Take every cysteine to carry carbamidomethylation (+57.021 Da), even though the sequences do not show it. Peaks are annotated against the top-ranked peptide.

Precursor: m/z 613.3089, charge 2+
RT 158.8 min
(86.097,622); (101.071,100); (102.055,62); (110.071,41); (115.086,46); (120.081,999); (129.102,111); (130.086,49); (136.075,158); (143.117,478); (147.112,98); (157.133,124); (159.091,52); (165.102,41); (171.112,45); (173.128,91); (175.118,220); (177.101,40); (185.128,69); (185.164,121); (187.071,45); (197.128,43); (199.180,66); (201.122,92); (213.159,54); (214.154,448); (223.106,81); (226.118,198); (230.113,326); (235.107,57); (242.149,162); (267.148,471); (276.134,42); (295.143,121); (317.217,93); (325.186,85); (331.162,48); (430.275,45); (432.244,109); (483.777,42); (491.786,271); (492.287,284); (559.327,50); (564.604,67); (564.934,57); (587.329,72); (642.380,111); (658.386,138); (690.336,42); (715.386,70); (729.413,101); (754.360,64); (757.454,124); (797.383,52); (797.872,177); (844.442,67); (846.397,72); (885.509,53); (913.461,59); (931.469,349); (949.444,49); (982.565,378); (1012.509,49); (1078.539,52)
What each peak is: 147.112 -> y1 | 317.217 -> y3 | 432.244 -> y4 | 642.380 -> y6 | 729.413 -> y7 | 844.442 -> y8 | 931.469 -> y9 | 1078.539 -> y10 | 295.143 -> b2 | 129.102 -> y1-H2O | 130.086 -> y1-NH3 | 913.461 -> y9-H2O | 267.148 -> a2 | 86.097 -> L/I immonium | 120.081 -> F immonium
Top candidate: FFSDSPLDGLK
Probability: 99%
Modified residues: none
Monoisotopic mass: 1224.6027 Da
Mass error: +0.5 ppm
Measured neutral mass: 1224.603 Da
Cleavage: one end was not made by the enzyme
Residues whose order the peaks leave open: P6-L7, G9-L10

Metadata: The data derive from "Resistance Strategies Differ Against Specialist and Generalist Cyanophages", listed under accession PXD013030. The sample: organism: Synechococcus; treatment: cyanophage infection. The sample was digested using trypsin. Spectra were recorded on Q Exactive using HCD fragmentation.